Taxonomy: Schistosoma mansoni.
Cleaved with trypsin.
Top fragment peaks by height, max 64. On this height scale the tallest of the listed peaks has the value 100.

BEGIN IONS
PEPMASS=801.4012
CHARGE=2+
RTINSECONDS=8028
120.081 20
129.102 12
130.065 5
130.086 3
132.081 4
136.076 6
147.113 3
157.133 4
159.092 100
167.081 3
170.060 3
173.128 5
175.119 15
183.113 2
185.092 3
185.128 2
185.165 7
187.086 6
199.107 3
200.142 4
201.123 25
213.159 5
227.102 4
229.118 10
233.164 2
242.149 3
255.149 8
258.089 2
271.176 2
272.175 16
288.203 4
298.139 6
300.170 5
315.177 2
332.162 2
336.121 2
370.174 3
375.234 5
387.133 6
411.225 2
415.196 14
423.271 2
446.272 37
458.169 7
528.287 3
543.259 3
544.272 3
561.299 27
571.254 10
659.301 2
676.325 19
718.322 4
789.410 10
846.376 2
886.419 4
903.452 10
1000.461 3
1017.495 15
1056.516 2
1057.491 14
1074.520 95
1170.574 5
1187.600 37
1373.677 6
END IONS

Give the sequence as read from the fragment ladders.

In neutral form, the 2+ precursor at m/z 801.4012 has a mass of 1600.788 Da.

y series (read from the C-terminus; start 19.018, water plus a proton):
y1 175.119: +156.101 = R
y2 288.203: +113.084 = L/I
y3 375.234: +87.031 = S
y4 446.272: +71.038 = A
y5 561.299: +115.027 = D
y6 676.325: +115.026 = D
y7 789.410: +113.085 = L/I
y8 903.452: +114.042 = N
y9 1017.495: +114.043 = N
y10 1074.520: +57.025 = G
y11 1187.600: +113.080 = L/I
y12 1373.677: +186.077 = W
What is left from the last y ion to MH+: 228.12 = a gap that could be D + L/I, or E + V

b series, N-terminal end first, starting from the mass of a proton (1.007):
b2 229.118: +228.111 = a gap that could be D + L/I, or E + V, or M + P
b3 415.196: +186.078 = W
b4 528.287: +113.091 = L/I

Result: [228.111]WLGNNLDDASLR, incomplete where a mass is shown. I and L are not distinguished.

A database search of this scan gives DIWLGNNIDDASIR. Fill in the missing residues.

Gap 228.111 -> DI (228.111)
The whole peptide comes to 1600.785 Da, against 1600.788 measured.

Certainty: 99%
Fragment annotation:
- imm W, 159.092
- y1, 175.119
- a2, 201.123
- b2, 229.118
- y2-17, 271.176
- internal IW-28, 272.175
- y2, 288.203
- internal IW, 300.170
- y3, 375.234
- b3, 415.196
- y4, 446.272
- b4, 528.287
- y5-17, 544.272
- y5, 561.299
- y6-17, 659.301
- y6, 676.325
- y7, 789.410
- y8-17, 886.419
- y8, 903.452
- y9-17, 1000.461
- y9, 1017.495
- y10-17, 1057.491
- y10, 1074.520
- y11-17, 1170.574
- y11, 1187.600
- y12, 1373.677